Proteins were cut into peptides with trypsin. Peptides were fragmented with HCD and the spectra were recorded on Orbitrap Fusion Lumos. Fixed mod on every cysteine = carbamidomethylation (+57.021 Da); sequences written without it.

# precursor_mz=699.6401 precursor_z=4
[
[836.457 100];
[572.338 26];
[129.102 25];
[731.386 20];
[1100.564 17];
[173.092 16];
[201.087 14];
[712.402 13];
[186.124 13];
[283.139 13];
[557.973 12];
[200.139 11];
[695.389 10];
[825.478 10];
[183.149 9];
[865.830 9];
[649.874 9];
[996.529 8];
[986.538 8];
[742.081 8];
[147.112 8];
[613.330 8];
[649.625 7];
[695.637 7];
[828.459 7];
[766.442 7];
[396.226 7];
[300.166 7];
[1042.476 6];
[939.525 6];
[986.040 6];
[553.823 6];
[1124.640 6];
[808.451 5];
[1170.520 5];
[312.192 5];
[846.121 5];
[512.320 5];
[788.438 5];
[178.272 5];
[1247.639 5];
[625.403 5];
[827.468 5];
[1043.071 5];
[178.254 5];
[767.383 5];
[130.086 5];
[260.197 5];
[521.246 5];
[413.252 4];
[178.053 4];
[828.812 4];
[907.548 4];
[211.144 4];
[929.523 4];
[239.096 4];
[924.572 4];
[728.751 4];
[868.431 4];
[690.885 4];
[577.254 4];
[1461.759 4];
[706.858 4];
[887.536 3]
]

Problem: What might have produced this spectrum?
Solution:
#1 AENGKLVINGKPITIFQERDPTNIK (99%)

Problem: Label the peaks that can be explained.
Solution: 129.10 (y1-H2O), 130.09 (y1-NH3), 147.11 (y1), 173.09 (a2), 183.15 (int PI-CO), 186.12 (int GK), 201.09 (b2), 211.14 (int PI), 260.20 (y2), 300.17 (int NGK), 312.19 (int PIT), 413.25 (b8^2+), 553.82 (b11-H2O^2+), 557.97 (y14^3+), 572.34 (y5), 613.33 (b6), 649.63 (y23^4+), 649.87 (y23^4+ M+1), 695.39 (y18^3+), 712.40 (b7), 731.39 (y12^2+), 742.08 (b20^3+), 766.44 (b15-NH3^2+), 808.45 (b8-NH3), 825.48 (b8), 836.46 (y14^2+), 846.12 (b23^3+), 865.83 (y23^3+), 939.53 (b9), 986.04 (y17^2+), 986.54 (y17^2+ M+1), 1100.56 (y9), 1124.64 (b11), 1247.64 (y10), 1461.76 (y12)